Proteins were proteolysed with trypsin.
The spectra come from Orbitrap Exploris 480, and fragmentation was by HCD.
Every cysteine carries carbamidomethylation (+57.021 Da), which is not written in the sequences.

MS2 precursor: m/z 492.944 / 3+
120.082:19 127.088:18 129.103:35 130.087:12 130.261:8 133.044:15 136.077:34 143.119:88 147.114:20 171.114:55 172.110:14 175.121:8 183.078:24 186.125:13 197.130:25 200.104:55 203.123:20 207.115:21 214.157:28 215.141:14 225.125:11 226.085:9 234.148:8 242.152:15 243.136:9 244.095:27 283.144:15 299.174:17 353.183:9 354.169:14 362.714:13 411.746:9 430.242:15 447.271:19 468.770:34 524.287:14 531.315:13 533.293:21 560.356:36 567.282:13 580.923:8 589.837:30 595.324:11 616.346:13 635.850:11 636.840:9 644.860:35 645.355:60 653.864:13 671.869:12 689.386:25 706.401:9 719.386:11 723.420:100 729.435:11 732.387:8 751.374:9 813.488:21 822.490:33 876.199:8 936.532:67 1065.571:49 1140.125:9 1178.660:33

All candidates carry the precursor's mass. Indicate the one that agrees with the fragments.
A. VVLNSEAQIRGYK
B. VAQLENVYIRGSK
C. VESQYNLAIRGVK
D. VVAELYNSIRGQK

Candidate B: VAQLENVYIRGSK.

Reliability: near certain, 99%
Fragment matches: 723.420 is y(6); 143.119 is a(2); 936.532 is y(8); 645.355 is y(11)-NH3++; 200.104 is internal-AQ; 171.114 is b(2); 1065.571 is y(9); 560.356 is y(5); 129.103 is y(1)-H2O; 644.860 is y(11)-H2O++; 468.770 is y(8)++; 136.077 is imm Y; 822.490 is y(7); 1178.660 is y(10); 589.837 is y(10)++; 214.157 is internal-QL-CO; 244.095 is internal-EN; 689.386 is y(12)++; 533.293 is y(9)++; 147.114 is y(1); 447.271 is y(4); 299.174 is b(3); 242.152 is internal-QL; 430.242 is y(4)-NH3; 172.110 is internal-AQ-CO; 215.141 is internal-LE-CO; 524.287 is y(9)-H2O++; 653.864 is y(11)++; 130.087 is y(1)-NH3; 225.125 is internal-LE-H2O; 243.136 is internal-LE; 226.085 is internal-EN-H2O; 706.401 is y(6)-NH3; 411.746 is y(7)++; 234.148 is y(2)